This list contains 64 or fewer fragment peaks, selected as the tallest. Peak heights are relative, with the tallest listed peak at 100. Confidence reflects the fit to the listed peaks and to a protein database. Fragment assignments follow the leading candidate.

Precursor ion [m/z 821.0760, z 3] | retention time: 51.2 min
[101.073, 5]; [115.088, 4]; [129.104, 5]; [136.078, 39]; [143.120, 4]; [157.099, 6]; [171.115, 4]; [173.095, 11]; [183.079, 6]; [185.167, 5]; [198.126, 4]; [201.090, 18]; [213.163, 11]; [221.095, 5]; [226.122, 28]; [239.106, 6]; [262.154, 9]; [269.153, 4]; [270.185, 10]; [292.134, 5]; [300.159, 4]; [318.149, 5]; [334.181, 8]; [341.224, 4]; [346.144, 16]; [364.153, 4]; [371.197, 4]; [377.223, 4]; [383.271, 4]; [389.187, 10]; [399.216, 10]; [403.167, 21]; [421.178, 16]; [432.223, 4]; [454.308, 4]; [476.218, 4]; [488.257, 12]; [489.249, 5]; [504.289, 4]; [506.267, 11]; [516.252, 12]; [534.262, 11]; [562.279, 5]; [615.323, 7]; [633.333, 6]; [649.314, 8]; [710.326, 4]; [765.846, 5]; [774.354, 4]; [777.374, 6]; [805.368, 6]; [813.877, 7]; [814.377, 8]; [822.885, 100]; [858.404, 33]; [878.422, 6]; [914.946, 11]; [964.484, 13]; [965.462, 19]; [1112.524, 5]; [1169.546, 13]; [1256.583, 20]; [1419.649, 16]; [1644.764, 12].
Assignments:
| m/z | ion |
|---|---|
| 262.154 | y2 +SR |
| 399.216 | y3 +H |
| 562.279 | y4 +Y |
| 649.314 | y5 +S |
| 777.374 | y6 +Q |
| 389.187 | y6^2 |
| 878.422 | y7 +T |
| 965.462 | y8 +S |
| 1112.524 | y9 +F |
| 1169.546 | y10 +G |
| 1256.583 | y11 +S |
| 1419.649 | y12 +Y |
| 710.326 | y12^2 |
| 774.354 | y13^2 +Q |
| 1644.764 | y14 +P |
| 822.885 | y14^2 |
| 858.404 | y15^2 +A |
| 914.946 | y16^2 +L |
| 964.484 | y17^2 +V |
| 201.090 | b2 +EA |
| 364.153 | b3 +Y |
| 421.178 | b4 +G |
| 534.262 | b5 +I |
| 633.333 | b6 +V |
| 765.846 | y13-17^2 |
| 813.877 | y14-18^2 |
| 814.377 | y14-17^2 |
| 183.079 | b2-18 |
| 346.144 | b3-18 |
| 403.167 | b4-18 |
| 516.252 | b5-18 |
| 615.323 | b6-18 |
| 173.095 | a2 |
| 506.267 | a5 |
| 143.120 | int. GI-28 |
| 171.115 | int. GI |
| 185.167 | int. IV-28 |
| 198.126 | int. PQ-28 |
| 213.163 | int. IV |
| 221.095 | int. YG |
| 226.122 | int. PQ |
| 270.185 | int. GIV |
| 292.134 | int. QY |
| 334.181 | int. YGI |
| 383.271 | int. GIVL |
| 476.218 | int. PQYS |
| 101.073 | immonium Q |
| 136.078 | immonium Y |
Suggested sequence: EAYGIVLAPQYSGFSTQSYHSR, 99%
Elemental formula: C111H161N29O35
Calculated mass: 2460.1710 Da
Mass error: +14.3 ppm
Intensity explained: 88%
Backbone bonds with an ion: 19 of 21
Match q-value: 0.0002
Precursor neutral mass: 2460.206 Da
Stretches of unproven order: E1-A2, S21-R22

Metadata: The sample: material: bacterial cells; medium: meat simulation medium; time: exponential growth phase. Enzyme: trypsin. For these measurements the instrument was Q Exactive HF-X and fragmentation was done by HCD.